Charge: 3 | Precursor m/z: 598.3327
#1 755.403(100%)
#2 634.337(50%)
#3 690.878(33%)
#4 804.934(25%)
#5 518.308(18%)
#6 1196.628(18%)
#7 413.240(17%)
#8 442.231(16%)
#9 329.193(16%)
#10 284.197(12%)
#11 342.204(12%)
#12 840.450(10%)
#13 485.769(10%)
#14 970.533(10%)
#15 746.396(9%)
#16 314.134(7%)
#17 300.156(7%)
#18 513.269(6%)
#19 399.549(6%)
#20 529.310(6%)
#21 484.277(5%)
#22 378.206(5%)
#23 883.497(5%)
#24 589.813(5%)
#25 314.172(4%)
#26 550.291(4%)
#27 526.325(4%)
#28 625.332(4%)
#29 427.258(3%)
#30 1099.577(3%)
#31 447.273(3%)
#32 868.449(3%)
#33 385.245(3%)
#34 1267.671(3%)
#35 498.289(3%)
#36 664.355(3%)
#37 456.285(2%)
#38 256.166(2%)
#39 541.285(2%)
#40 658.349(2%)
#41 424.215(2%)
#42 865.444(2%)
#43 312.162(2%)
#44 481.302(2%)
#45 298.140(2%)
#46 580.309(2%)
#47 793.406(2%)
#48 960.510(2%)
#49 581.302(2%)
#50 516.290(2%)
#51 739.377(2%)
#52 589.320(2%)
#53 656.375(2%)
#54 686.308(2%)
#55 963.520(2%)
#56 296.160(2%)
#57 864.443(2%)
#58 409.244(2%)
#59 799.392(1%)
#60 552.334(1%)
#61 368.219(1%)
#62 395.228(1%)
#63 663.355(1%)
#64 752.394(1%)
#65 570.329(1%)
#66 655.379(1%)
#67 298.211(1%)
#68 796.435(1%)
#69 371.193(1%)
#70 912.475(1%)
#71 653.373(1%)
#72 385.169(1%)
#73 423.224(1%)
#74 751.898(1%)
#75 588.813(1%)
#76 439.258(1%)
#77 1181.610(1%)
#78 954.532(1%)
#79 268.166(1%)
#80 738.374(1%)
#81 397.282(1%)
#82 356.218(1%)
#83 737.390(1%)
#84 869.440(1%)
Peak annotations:
y3	329.193
y5	529.310
y6	658.349
y7	755.403
y7++	378.206
y8	883.497
y9	970.533
y9++	485.769
y10	1099.577
y10++	550.291
y11	1196.628
y12	1267.671
y12++	634.337
y13++	690.878
y15++	804.934
y16++	840.450
b3	284.197
b4	413.240
b5	526.325
y7-H2O	737.390
y7-NH3	738.374
y10-H2O++	541.285
y11-H2O++	589.813
y12-H2O++	625.332
y14-H2O++	746.396
b4-H2O	395.228
a4	385.245
int ELA-H2O	296.160
int APE	298.140
int AVE	300.156
int PES	314.134
int ELA	314.172
int VEL	342.204
int APES	385.169
int PESK	442.231
Assignment: LAVELAPESKPETVPGR
Confidence: 99%
Also possible: none
Molecular formula: C79H133N21O26
Theoretical neutral mass: 1791.9731 Da
Mass error: +1.8 ppm
Explained intensity: 79%
Backbone bonds with an ion: 13 of 16
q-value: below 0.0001
Species: Myxococcus xanthus
Precursor neutral mass: 1791.976 Da
Residues the ladder does not order: T13-V14, P15-R17

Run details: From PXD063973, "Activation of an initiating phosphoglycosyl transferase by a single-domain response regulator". Species sampled: Myxococcus xanthus DK 1622. Conditions of this sample: strain: DK1622 background; material: cells. Peptides were produced with trypsin as the protease. Recorded with HCD fragmentation (instrument: Orbitrap Exploris 480).